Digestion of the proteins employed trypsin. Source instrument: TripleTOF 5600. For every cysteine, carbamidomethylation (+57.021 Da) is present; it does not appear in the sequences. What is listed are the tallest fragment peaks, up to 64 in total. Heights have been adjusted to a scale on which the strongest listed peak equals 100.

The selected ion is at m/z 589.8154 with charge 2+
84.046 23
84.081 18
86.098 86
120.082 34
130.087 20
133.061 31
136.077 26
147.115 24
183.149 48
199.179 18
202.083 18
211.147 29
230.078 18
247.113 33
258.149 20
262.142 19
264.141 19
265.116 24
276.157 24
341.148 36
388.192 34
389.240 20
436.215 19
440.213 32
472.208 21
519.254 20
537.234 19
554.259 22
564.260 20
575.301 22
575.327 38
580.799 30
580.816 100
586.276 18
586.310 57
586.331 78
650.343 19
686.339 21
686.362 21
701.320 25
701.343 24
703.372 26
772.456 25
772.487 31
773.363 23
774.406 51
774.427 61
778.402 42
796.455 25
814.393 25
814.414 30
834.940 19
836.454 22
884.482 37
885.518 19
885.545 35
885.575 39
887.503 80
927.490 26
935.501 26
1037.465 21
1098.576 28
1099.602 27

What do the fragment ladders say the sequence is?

The precursor, m/z 589.8154 with charge state 2+, has neutral mass 1177.616 Da.

y series | from C-terminus | start H2O + H+ (19.018):
y1 147.115: +128.097 = K
y2 276.157: +129.042 = E
y3 389.240: +113.083 = L/I
y4 575.327: +186.087 = W
y5 703.372: +128.045 = Q
y6 774.406: +71.034 = A
y7 887.503: +113.097 = L/I
Remainder from the last y ion to MH+: 291.12 = a gap (could be Q + Y, in either order)

These steps get as far as <gap 291.12>LAQWLEK, leaving the gaps open. Leu and Ile weigh the same, so both are written L.

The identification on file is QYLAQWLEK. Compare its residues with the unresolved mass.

291.12 = QY (calculated 291.122)
Calculated mass 1177.613 Da; observed 1177.616 Da.

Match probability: 99%
Matched peaks: 84.05 -> imm E-H2O | 84.08 -> imm K-NH3 | 86.10 -> imm L/I | 130.09 -> y1-NH3 | 136.08 -> imm Y | 147.12 -> y1 | 258.15 -> y2-H2O | 276.16 -> y2 | 388.19 -> b3-NH3 | 389.24 -> y3 | 575.33 -> y4 | 580.82 -> precursor-H2O^2 | 586.31 -> b5-H2O | 686.36 -> y5-NH3 | 703.37 -> y5 | 773.36 -> b6-NH3 | 774.41 -> y6 | 887.50 -> y7